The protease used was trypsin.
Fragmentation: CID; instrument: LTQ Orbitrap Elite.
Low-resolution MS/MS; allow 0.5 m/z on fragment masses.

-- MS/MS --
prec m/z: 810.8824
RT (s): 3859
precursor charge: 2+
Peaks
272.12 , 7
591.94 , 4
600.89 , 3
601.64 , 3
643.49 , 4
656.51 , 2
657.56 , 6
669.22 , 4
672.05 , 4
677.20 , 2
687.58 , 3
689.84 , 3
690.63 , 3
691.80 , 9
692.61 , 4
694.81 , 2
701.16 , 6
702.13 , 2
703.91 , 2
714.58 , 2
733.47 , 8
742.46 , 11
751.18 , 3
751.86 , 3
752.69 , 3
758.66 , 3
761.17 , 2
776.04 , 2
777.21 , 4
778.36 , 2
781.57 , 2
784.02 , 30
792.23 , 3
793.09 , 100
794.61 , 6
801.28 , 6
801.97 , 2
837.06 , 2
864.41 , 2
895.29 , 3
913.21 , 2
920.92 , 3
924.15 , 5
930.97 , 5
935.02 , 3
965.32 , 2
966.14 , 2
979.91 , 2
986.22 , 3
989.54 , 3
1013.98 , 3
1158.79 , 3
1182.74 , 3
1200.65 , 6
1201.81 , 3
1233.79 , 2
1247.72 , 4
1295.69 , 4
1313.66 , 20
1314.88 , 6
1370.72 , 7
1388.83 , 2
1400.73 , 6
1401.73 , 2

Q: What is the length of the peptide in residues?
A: 14 residues.

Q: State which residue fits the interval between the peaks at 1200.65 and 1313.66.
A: The gap equals 113.01 and corresponds to leucine or isoleucine (L/I), which has a residue mass of 113.08.

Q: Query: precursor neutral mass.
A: Taking the proton mass 1.00728 off the m/z and then multiplying by 2 gives 1619.750 Da.

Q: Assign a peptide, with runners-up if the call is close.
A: ELMGPWNKDEISTT
How sure: 0.99
Could also be: none in contention

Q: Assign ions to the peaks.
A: {"y12 2+": 689.84, "b12-H2O 2+": 691.80, "b13-H2O 2+": 742.46, "prec-H2O 2+": 801.97, "b10": 1200.65, "b10 iso1": 1201.81, "y11": 1247.72, "b11-H2O": 1295.69, "b11": 1313.66, "b12": 1400.73, "b12 iso1": 1401.73}